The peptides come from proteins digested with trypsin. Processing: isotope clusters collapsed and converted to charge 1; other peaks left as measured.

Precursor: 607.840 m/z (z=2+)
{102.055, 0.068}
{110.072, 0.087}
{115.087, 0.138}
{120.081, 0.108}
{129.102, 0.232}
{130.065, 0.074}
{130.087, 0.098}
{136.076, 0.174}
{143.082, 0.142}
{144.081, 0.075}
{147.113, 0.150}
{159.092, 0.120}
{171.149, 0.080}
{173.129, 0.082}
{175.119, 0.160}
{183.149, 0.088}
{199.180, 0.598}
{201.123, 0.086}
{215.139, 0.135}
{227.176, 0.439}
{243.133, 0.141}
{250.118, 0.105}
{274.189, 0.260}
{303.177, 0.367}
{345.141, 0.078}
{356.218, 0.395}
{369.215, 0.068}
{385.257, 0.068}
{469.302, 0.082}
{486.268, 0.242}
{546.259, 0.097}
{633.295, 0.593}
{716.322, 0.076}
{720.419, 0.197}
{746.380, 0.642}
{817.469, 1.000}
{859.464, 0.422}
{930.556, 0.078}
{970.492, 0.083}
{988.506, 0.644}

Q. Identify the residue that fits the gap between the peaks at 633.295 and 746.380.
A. The difference is 113.085, which corresponds to leucine or isoleucine (L/I), residue mass 113.084.

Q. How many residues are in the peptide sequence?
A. The peptide has 10 residues.

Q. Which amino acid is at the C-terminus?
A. Arginine [R].

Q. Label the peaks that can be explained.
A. [(102.055, "imm. E"), (173.129, "int LS-CO"), (175.119, "y1"), (199.180, "a2"), (201.123, "int LS"), (215.139, "int LE-CO"), (227.176, "b2"), (243.133, "int LE"), (303.177, "y2"), (356.218, "b3"), (469.302, "b4"), (546.259, "y4"), (633.295, "y5"), (746.380, "y6"), (859.464, "y7"), (970.492, "y8-H2O"), (988.506, "y8")]

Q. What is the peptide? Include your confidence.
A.
#1 LLEILSQDQR: secure

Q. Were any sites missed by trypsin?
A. None were missed.

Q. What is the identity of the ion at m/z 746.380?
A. The ion observed at m/z 746.380 is y6. It represents the last 6 residues (LSQDQR), charge 1+.

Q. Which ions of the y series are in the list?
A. y1, y2, y4, y5, y6, y7 and y8.